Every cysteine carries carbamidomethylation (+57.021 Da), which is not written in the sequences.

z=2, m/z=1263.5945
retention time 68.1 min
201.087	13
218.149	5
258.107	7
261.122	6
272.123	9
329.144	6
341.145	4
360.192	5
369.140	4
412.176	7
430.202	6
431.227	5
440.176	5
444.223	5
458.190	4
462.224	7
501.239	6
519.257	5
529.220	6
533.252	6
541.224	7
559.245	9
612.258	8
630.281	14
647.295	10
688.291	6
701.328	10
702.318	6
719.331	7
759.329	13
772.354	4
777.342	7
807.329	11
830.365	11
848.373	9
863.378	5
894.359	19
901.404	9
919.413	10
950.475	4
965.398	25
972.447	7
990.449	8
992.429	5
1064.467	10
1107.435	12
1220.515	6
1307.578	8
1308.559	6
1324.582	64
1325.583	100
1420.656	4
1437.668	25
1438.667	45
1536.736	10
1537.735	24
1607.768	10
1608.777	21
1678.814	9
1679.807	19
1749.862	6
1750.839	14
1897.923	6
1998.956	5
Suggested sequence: AEAEGATFAAAVLPYVASCNAEDAK
ID confidence: 99%
Modified residues: only the fixed ones
Calculated monoisotopic mass: 2525.1744 Da
Error: +0.0 ppm
Explained intensity: 65%
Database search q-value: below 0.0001
Neutral mass: 2525.174 Da
Explained peaks:
218.149  y_2 +AK
462.224  y_4 +ED
533.252  y_5 +A
647.295  y_6 +N
807.329  y_7 +C
894.359  y_8 +S
965.398  y_9 +A
1064.467  y_10 +V
1324.582  y_12 +PY
1437.668  y_13 +L
719.331  y_13 2+
1536.736  y_14 +V
1607.768  y_15 +A
1678.814  y_16 +A
1749.862  y_17 +A
201.087  b_2 +AE
272.123  b_3 +A
458.190  b_5 +EG
529.220  b_6 +A
630.281  b_7 +T
777.342  b_8 +F
848.373  b_9 +A
919.413  b_10 +A
990.449  b_11 +A
1420.656  y_13-NH3
440.176  b_5-H2O
612.258  b_7-H2O
759.329  b_8-H2O
830.365  b_9-H2O
901.404  b_10-H2O
972.447  b_11-H2O
258.107  internal AEG
261.122  internal PY
329.144  internal AEGA
360.192  internal PYV
431.227  internal PYVA
1325.583  y_12 13C

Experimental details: Sample: Phaeodactylum tricornutum. Experimental condition: material: cells. Enzymatic digestion was performed using trypsin. The peptides were measured on Q Exactive Plus.